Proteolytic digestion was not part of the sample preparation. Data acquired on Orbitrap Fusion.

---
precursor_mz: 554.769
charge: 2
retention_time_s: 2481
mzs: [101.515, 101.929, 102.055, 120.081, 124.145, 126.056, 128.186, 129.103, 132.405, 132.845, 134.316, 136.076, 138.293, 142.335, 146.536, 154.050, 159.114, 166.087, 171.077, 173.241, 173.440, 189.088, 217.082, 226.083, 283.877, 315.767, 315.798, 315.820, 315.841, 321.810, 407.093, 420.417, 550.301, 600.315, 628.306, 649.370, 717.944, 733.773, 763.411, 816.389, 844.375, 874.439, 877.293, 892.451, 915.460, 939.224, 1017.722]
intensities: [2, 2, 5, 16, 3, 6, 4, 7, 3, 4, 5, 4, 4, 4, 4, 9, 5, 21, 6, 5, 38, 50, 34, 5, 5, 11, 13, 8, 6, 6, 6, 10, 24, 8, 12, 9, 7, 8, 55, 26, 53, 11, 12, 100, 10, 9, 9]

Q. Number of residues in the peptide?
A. The peptide has 9 residues.

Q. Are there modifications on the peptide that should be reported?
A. No modifications to list.

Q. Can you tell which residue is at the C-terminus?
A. It is phenylalanine (F).

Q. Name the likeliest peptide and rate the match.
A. SEENVREVF - very high

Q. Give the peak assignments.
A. 102.055: imm E, 120.081: imm F, 166.087: y1, 189.088: a2, 217.082: b2, 550.301: y4, 649.370: y5, 763.411: y6, 816.389: a7, 844.375: b7, 874.439: y7-H2O, 892.451: y7